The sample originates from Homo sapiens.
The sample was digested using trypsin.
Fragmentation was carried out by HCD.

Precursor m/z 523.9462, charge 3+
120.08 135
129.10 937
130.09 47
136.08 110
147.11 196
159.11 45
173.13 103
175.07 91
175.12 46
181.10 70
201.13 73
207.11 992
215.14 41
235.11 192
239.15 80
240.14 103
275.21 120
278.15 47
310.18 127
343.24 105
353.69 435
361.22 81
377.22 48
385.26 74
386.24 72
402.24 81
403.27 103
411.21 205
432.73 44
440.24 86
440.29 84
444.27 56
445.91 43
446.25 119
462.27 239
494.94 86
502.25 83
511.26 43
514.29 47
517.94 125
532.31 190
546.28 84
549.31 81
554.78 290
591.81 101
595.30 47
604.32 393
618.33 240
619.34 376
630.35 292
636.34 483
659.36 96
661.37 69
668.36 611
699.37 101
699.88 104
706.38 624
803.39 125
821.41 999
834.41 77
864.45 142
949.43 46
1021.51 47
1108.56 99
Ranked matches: {"SFKVSSIDSSEQKK": "99%"}
Theoretical neutral mass: 1568.8046 Da
Mass error: +7.7 ppm
Matched intensity: 81%
Bond coverage: 13 of 13
From protein: Rho GTPase-activating protein 12 (ARHGAP12, Q8IWW6)
Location: 612-625
Measured neutral mass: 1568.817 Da
Labelled peaks:
120.08 135 imm. F
129.10 937 y1-H2O
130.09 47 y1-NH3
136.08 110 unassigned
147.11 196 y1
159.11 45 unassigned
173.13 103 internal SI-CO
175.07 91 internal SS
175.12 46 unassigned
181.10 70 unassigned
201.13 73 internal SI
207.11 992 a2
215.14 41 unassigned
235.11 192 b2
239.15 80 unassigned
240.14 103 unassigned
275.21 120 y2
278.15 47 unassigned
310.18 127 y5 2+
343.24 105 unassigned
353.69 435 y6 2+
361.22 81 unassigned
377.22 48 unassigned
385.26 74 y3-H2O
386.24 72 y3-NH3
402.24 81 internal KVSS
403.27 103 y3
411.21 205 y7 2+
432.73 44 b8 2+
440.24 86 unassigned
440.29 84 unassigned
444.27 56 b4-H2O
445.91 43 y12 3+
446.25 119 unassigned
462.27 239 b4
494.94 86 y13 3+
502.25 83 unassigned
511.26 43 y9 2+
514.29 47 unassigned
517.94 125 precursor-H2O 3+
532.31 190 y4
546.28 84 unassigned
549.31 81 b5
554.78 290 y10 2+
591.81 101 unassigned
595.30 47 unassigned
604.32 393 y11 2+
618.33 240 b6-H2O
619.34 376 y5
630.35 292 unassigned
636.34 483 b6
659.36 96 y12-H2O 2+
661.37 69 unassigned
668.36 611 y12 2+
699.37 101 unassigned
699.88 104 unassigned
706.38 624 y6
803.39 125 y7-H2O
821.41 999 y7
834.41 77 unassigned
864.45 142 b8
949.43 46 unassigned
1021.51 47 unassigned
1108.56 99 y10